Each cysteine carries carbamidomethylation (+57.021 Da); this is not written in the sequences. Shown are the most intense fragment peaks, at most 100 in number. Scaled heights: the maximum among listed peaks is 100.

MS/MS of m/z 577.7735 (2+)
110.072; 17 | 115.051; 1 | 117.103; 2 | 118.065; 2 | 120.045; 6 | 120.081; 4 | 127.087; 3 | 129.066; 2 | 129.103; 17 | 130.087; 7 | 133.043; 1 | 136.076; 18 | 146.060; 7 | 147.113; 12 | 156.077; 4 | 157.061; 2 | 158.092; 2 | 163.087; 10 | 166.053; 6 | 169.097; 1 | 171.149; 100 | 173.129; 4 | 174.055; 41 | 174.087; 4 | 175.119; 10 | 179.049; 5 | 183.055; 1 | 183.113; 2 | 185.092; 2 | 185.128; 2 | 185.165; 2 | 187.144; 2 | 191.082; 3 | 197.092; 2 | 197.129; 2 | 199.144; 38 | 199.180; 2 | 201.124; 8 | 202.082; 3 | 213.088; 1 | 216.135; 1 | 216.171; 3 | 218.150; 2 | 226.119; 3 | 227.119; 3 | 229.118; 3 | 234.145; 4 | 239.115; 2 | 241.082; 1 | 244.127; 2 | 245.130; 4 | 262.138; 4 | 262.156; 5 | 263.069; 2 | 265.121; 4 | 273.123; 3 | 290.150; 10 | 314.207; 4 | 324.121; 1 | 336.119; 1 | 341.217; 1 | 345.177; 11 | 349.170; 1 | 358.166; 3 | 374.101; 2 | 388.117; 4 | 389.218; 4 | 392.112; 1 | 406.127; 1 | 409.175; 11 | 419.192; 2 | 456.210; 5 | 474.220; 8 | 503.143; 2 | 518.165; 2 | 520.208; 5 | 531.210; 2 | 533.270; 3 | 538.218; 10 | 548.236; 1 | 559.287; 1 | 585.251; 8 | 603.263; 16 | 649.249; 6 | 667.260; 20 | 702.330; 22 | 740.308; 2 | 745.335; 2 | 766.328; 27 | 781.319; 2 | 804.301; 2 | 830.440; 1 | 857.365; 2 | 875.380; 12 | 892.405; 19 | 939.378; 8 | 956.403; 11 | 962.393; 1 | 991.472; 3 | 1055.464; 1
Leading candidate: VVW(kyn)VEEM(ox)DK, 0.90
Modified residues: oxidation to kynurenine on W3 and oxidation on M7
Molecular formula: C50H79N11O18S
Intensity explained: 60%
Cleavages seen: 8 of 8
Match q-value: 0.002
Measured neutral mass: 1153.532 Da
Fragment annotation:
147.113 y1
262.138 y2
409.175 y3
538.218 y4
667.260 y5
766.328 y6
956.403 y7
1055.464 y8
199.144 b2
389.218 b3
129.103 y1-H2O
130.087 y1-NH3
244.127 y2-H2O
345.177 y3-CH4SO
474.220 y4-CH4SO
520.208 y4-H2O
603.263 y5-CH4SO
649.249 y5-H2O
702.330 y6-CH4SO
892.405 y7-CH4SO
939.378 y7-NH3
991.472 y8-CH4SO
171.149 a2
201.124 int VE-CO
229.118 int VE
262.156 int VW(kyn)-CO
263.069 int M(ox)D
290.150 int VW(kyn)
374.101 int EM(ox)D-H2O
388.117 int EEM(ox)-H2O
392.112 int EM(ox)D
406.127 int EEM(ox)
419.192 int W(kyn)VE
548.236 int W(kyn)VEE

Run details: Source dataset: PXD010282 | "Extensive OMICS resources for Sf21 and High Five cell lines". Species in the dataset: Spodoptera frugiperda and Trichoplusia ni. The sample: strain: Sf21; material: cells; extract: tryptic peptides, high pH reversed-phase prefractionated; method: MaxQuant Andromeda peak list, HCD FTMS. The protease used was trypsin. The software merged each recognised isotope cluster into one peak at charge 1.